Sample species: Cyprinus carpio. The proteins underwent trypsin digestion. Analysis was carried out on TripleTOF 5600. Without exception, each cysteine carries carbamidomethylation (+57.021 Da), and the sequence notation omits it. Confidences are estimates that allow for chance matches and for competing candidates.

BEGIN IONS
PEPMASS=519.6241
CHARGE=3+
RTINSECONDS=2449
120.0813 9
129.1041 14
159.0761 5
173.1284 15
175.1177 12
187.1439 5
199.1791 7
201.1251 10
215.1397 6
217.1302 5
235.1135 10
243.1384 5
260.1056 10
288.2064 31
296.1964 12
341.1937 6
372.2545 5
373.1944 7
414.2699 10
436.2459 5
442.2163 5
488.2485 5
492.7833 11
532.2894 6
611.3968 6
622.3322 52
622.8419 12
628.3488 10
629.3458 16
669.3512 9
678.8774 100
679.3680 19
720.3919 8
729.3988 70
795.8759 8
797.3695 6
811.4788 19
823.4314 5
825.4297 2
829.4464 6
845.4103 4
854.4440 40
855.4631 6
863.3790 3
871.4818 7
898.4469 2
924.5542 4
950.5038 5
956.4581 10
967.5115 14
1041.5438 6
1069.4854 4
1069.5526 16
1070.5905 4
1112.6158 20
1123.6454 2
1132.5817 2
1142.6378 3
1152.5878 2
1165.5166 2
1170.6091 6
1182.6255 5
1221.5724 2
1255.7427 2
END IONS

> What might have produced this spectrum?
1) VTLMQLPSRNEIR (99%)

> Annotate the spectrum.
173.13  a(2)
175.12  y(1)
187.14  internal TL-CO
201.13  b(2)
215.14  internal TL
260.11  internal MQ
288.21  y(2)
296.20  b(3)-H2O
341.19  internal PSR
373.19  internal LMQ
436.25  y(7)^2+
492.78  y(8)^2+
622.33  y(10)^2+
669.35  b(6)-NH3
678.88  y(11)^2+
720.39  y(12)-H2O^2+
729.40  y(12)^2+
854.44  y(7)-NH3
871.48  y(7)
1112.62  y(9)

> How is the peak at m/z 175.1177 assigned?
The annotation at m/z 175.1177 is y(1), which stands for the last residue (R), charge 1+.

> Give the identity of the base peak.
The peak at m/z 678.8774 is y(11)^2+: the last 11 residues (LMQLPSRNEIR), charge 2+.

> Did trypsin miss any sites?
Count: 1. Location: after R9.